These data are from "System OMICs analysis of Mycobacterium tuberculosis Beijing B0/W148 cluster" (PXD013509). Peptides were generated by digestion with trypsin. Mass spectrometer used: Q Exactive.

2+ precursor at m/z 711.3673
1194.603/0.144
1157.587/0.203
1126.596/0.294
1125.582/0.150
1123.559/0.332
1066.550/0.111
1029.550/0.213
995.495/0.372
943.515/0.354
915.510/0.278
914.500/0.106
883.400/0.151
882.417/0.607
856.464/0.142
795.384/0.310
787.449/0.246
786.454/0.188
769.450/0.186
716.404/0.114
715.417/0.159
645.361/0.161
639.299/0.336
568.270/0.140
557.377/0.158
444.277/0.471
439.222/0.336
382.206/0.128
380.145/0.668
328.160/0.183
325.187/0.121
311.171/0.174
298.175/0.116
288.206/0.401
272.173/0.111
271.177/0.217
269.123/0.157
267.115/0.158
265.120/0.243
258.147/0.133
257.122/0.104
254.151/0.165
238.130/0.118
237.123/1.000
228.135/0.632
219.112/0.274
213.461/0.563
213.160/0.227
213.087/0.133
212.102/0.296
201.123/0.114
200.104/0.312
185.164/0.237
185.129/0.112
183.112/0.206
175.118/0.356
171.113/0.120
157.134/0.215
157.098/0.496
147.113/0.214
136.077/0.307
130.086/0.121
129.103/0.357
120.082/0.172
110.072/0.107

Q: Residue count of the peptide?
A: It contains 15 residues.

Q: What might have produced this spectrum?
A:
1. VGAAGALSGVAEYEK, high, 99%

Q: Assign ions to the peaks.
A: b3 = 228.135, y8 = 882.417, b2 = 157.098, y9 = 995.495, a2 = 129.103, y3 = 439.222, y5 = 639.299, y11 = 1123.559, int GAA = 200.104, y7 = 795.384, immonium Y = 136.077, y1 = 147.113, y12 = 1194.603, y4 = 568.270, y2-H2O = 258.147, y1-NH3 = 130.086, y10 = 1066.550